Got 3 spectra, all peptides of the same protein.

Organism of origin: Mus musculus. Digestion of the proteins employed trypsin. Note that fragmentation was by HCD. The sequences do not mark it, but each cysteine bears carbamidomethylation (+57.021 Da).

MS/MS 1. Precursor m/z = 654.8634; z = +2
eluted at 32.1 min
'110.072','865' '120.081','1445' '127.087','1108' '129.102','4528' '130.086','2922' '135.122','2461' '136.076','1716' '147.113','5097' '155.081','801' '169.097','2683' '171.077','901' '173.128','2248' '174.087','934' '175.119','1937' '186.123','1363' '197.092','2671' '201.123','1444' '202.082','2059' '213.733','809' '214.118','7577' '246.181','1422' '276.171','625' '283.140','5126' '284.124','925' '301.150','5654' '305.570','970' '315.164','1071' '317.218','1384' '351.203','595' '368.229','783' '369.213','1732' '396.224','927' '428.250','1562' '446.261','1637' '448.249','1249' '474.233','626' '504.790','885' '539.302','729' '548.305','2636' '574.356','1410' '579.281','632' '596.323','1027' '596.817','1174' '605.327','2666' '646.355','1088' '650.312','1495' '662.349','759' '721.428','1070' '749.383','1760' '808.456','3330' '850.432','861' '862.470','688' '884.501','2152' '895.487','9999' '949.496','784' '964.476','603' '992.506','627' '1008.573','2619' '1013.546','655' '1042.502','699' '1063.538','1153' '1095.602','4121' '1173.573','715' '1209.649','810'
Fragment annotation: 147.113 [y1 +K] | 246.181 [y2 +V] | 317.218 [y3 +A] | 446.261 [y4 +E] | 574.356 [y5 +K] | 721.428 [y6 +F] | 808.456 [y7 +S] | 895.487 [y8 +S] | 448.249 [y8++] | 1008.573 [y9 +L] | 504.790 [y9++] | 1095.602 [y10 +S] | 548.305 [y10++] | 1209.649 [y11 +N] | 605.327 [y11++] | 214.118 [b2 +VN] | 301.150 [b3 +S] | 992.506 [b9] | 1063.538 [b10 +A] | 129.102 [y1-H2O] | 130.086 [y1-NH3] | 428.250 [y4-H2O] | 539.302 [y10-H2O++] | 596.323 [y11-H2O++] | 596.817 [y11-NH3++] | 197.092 [b2-NH3] | 283.140 [b3-H2O] | 284.124 [b3-NH3] | 396.224 [b4-H2O] | 186.123 [a2] | 173.128 [internal SL-CO] | 174.087 [internal NS-CO] | 201.123 [internal SL] | 202.082 [internal NS] | 276.171 [internal FK] | 315.164 [internal NSL] | 120.081 [imm(F)]
Call: VNSLSSFKEAVK
Confidence in the match: 0.99

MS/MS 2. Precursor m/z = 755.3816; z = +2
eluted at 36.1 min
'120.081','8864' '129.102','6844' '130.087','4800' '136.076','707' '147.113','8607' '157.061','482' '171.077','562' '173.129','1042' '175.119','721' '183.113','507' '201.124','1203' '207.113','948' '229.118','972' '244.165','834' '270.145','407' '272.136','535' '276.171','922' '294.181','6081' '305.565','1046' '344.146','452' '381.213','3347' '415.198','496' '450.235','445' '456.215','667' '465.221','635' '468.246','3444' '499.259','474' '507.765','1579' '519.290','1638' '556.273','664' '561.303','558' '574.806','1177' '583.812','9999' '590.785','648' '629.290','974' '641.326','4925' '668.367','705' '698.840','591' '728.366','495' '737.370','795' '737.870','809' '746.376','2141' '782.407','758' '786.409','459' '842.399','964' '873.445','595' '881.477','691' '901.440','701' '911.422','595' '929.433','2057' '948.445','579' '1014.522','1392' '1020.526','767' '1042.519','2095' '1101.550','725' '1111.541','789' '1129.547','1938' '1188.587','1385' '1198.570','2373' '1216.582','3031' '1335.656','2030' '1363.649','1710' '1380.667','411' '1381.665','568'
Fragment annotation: 147.113 [y1 +K] | 294.181 [y2 +F] | 381.213 [y3 +S] | 468.246 [y4 +S] | 668.367 [y6 +SL] | 782.407 [y7 +N] | 881.477 [y8 +V] | 519.290 [y9++ +R] | 583.812 [y10++ +E] | 641.326 [y11++ +D] | 698.840 [y12++ +D] | 229.118 [b2 +LD] | 344.146 [b3 +D] | 629.290 [b5 +ER] | 842.399 [b7 +VN] | 929.433 [b8 +S] | 465.221 [b8++] | 1042.519 [b9 +L] | 1129.547 [b10 +S] | 1216.582 [b11 +S] | 1363.649 [b12 +F] | 129.102 [y1-H2O] | 130.087 [y1-NH3] | 276.171 [y2-H2O] | 450.235 [y4-H2O] | 574.806 [y10-H2O++] | 911.422 [b8-H2O] | 456.215 [b8-H2O++] | 1111.541 [b10-H2O] | 556.273 [b10-H2O++] | 1198.570 [b11-H2O] | 201.124 [a2] | 901.440 [a8] | 1014.522 [a9] | 1101.550 [a10] | 1188.587 [a11] | 1335.656 [a12] | 746.376 [prec-H2O++] | 499.259 [internal ERVN] | 120.081 [imm(F)]
Call: LDDERVNSLSSFK
Confidence in the match: 0.99

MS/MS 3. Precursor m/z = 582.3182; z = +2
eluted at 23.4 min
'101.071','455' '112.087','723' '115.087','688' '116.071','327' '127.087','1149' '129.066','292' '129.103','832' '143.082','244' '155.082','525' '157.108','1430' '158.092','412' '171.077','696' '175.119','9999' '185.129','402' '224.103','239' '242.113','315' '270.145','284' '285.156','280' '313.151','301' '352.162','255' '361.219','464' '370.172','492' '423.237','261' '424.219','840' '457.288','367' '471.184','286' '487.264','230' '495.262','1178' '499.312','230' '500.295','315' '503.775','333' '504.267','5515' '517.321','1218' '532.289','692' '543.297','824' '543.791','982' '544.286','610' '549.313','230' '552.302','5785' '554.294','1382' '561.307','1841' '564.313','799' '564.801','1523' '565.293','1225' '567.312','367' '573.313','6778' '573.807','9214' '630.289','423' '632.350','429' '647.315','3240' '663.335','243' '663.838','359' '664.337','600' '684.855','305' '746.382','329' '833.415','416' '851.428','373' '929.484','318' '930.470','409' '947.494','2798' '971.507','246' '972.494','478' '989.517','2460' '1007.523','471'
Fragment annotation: 175.119 [y1 +R] | 517.321 [y4 +VSR] | 632.350 [y5 +D] | 1007.523 [y8 +FVE] | 504.267 [y8++] | 532.289 [b4] | 647.315 [b5 +D] | 746.382 [b6 +V] | 833.415 [b7 +S] | 989.517 [b8 +R] | 495.262 [b8++] | 157.108 [y1-H2O] | 158.092 [y1-NH3] | 499.312 [y4-H2O] | 500.295 [y4-NH3] | 630.289 [b5-NH3] | 971.507 [b8-H2O] | 972.494 [b8-NH3] | 573.313 [prec-H2O++] | 573.807 [prec-NH3++] | 112.087 [imm(R-NH3)]
Call: RFVEDVSRR
Confidence in the match: 0.99

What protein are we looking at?
Collagen alpha-2(VI) chain (Col6a2, Q02788).

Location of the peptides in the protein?
LDDERVNSLSSFK (691-703), VNSLSSFKEAVK (696-707), RFVEDVSRR (869-877).

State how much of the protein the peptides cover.
26 of 1034 residues; coverage 3%.